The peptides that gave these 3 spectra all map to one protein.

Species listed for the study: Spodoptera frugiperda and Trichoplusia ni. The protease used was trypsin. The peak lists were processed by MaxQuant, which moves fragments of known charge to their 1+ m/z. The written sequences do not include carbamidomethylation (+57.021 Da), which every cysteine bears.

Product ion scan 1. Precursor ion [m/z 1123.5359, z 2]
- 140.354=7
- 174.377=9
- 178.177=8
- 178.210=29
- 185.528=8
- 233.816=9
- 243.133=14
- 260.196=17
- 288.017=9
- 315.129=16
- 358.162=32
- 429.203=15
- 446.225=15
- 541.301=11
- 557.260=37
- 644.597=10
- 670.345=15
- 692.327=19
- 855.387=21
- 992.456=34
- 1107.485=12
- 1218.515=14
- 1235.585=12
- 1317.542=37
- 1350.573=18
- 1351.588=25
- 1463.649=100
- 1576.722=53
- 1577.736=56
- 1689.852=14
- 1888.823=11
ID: LEDAQIILDQDHYGMEDIK
Estimated confidence: 0.99
Not ruled out: none found
Peaks accounted for:
- 140.354=7 <n/a>
- 174.377=9 <n/a>
- 178.177=8 <n/a>
- 178.210=29 <n/a>
- 185.528=8 <n/a>
- 233.816=9 <n/a>
- 243.133=14 <b2>
- 260.196=17 <y2>
- 288.017=9 <n/a>
- 315.129=16 <internal DAQ>
- 358.162=32 <b3>
- 429.203=15 <b4>
- 446.225=15 <n/a>
- 541.301=11 <n/a>
- 557.260=37 <b5>
- 644.597=10 <n/a>
- 670.345=15 <b6>
- 692.327=19 <y6>
- 855.387=21 <y7>
- 992.456=34 <y8>
- 1107.485=12 <y9>
- 1218.515=14 <y10-17>
- 1235.585=12 <n/a>
- 1317.542=37 <n/a>
- 1350.573=18 <y11>
- 1351.588=25 <n/a>
- 1463.649=100 <y12>
- 1576.722=53 <y13>
- 1577.736=56 <y13 13C>
- 1689.852=14 <n/a>
- 1888.823=11 <n/a>

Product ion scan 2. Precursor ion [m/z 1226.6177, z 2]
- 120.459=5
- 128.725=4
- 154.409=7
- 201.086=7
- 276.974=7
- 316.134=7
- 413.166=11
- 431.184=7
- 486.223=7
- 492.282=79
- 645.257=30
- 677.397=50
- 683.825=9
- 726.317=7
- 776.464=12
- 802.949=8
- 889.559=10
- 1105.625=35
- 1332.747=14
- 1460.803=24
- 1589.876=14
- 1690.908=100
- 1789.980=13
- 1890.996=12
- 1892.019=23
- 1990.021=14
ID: EAETMTVTEQNLSELVGKPTFK
Estimated confidence: 0.99
Not ruled out: none found
Peaks accounted for:
- 120.459=5 <n/a>
- 128.725=4 <n/a>
- 154.409=7 <n/a>
- 201.086=7 <b2>
- 276.974=7 <n/a>
- 316.134=7 <n/a>
- 413.166=11 <b4-18>
- 431.184=7 <b4>
- 486.223=7 <n/a>
- 492.282=79 <y4>
- 645.257=30 <b6-18>
- 677.397=50 <y6>
- 683.825=9 <n/a>
- 726.317=7 <n/a>
- 776.464=12 <y7>
- 802.949=8 <n/a>
- 889.559=10 <y8>
- 1105.625=35 <y10>
- 1332.747=14 <y12>
- 1460.803=24 <y13>
- 1589.876=14 <y14>
- 1690.908=100 <y15>
- 1789.980=13 <y16>
- 1890.996=12 <y17>
- 1892.019=23 <n/a>
- 1990.021=14 <n/a>

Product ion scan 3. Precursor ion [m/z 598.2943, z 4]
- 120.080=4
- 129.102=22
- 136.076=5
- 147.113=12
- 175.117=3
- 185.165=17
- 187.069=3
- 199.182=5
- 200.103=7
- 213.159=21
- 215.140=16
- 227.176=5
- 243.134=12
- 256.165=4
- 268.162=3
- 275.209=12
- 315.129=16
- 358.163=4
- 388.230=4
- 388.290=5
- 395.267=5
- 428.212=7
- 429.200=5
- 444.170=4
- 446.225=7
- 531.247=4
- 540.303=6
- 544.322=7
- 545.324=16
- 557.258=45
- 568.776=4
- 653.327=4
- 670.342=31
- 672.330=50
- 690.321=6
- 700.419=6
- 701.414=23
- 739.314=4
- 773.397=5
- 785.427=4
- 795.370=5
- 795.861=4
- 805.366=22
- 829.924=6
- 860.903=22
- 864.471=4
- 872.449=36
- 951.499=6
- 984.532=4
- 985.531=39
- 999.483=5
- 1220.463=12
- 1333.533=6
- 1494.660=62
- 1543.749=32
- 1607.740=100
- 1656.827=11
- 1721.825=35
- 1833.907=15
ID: LEDAQIILDQDHYGM(+15.99)EDIKK
Estimated confidence: 0.99
Not ruled out: none found
Peaks accounted for:
- 120.080=4 <n/a>
- 129.102=22 <y1-18>
- 136.076=5 <Y immonium>
- 147.113=12 <y1>
- 175.117=3 <n/a>
- 185.165=17 <n/a>
- 187.069=3 <n/a>
- 199.182=5 <internal II-28>
- 200.103=7 <internal AQ>
- 213.159=21 <n/a>
- 215.140=16 <a2>
- 227.176=5 <internal II>
- 243.134=12 <b2>
- 256.165=4 <n/a>
- 268.162=3 <n/a>
- 275.209=12 <y2>
- 315.129=16 <internal DAQ>
- 358.163=4 <b3>
- 388.230=4 <n/a>
- 388.290=5 <y3>
- 395.267=5 <n/a>
- 428.212=7 <internal DAQI>
- 429.200=5 <b4>
- 444.170=4 <internal EDAQ>
- 446.225=7 <n/a>
- 531.247=4 <n/a>
- 540.303=6 <n/a>
- 544.322=7 <n/a>
- 545.324=16 <n/a>
- 557.258=45 <b5>
- 568.776=4 <y9^2+>
- 653.327=4 <n/a>
- 670.342=31 <b6>
- 672.330=50 <n/a>
- 690.321=6 <y11^2+>
- 700.419=6 <n/a>
- 701.414=23 <n/a>
- 739.314=4 <y12-17^2+>
- 773.397=5 <n/a>
- 785.427=4 <n/a>
- 795.370=5 <y13-18^2+>
- 795.861=4 <y13-17^2+>
- 805.366=22 <n/a>
- 829.924=6 <n/a>
- 860.903=22 <n/a>
- 864.471=4 <n/a>
- 872.449=36 <n/a>
- 951.499=6 <n/a>
- 984.532=4 <n/a>
- 985.531=39 <n/a>
- 999.483=5 <y8>
- 1220.463=12 <n/a>
- 1333.533=6 <n/a>
- 1494.660=62 <y12>
- 1543.749=32 <y13-64>
- 1607.740=100 <y13>
- 1656.827=11 <y14-64>
- 1721.825=35 <n/a>
- 1833.907=15 <y15>

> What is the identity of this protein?
Lon protease homolog, mitochondrial (LOC113493795, A0A7E5VH18, Trichoplusia ni).

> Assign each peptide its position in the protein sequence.
LEDAQIILDQDHYGMEDIK (484-502), LEDAQIILDQDHYGMEDIKK (484-503), EAETMTVTEQNLSELVGKPTFK (735-756).

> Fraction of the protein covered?
42 of 957 residues; coverage 4%.